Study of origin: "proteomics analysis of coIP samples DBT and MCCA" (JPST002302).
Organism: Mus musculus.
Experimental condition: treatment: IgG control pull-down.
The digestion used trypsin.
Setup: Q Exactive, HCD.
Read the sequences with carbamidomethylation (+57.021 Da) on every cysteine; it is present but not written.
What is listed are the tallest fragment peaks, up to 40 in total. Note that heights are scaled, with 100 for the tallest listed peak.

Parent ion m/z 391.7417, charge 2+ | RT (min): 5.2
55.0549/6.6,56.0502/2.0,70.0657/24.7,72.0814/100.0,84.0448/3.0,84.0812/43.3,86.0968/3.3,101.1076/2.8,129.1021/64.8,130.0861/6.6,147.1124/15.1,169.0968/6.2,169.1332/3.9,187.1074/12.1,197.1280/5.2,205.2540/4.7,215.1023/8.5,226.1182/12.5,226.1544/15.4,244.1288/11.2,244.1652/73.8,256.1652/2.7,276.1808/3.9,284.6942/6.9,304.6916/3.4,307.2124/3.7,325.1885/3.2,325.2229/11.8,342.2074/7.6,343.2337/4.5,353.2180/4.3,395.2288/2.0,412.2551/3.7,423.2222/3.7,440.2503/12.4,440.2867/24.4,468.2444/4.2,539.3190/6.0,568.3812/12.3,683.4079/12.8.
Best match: KAEIPPK
Match probability: 0.50
Precursor neutral mass: 781.469 Da
Assignments: 70.0657 imm P; 84.0448 imm E-H2O; 84.0812 imm K-NH3; 86.0968 imm L/I; 101.1076 a1; 129.1021 y1-H2O; 130.0861 y1-NH3; 147.1124 y1; 226.1544 y2-H2O; 244.1652 y2; 539.3190 b5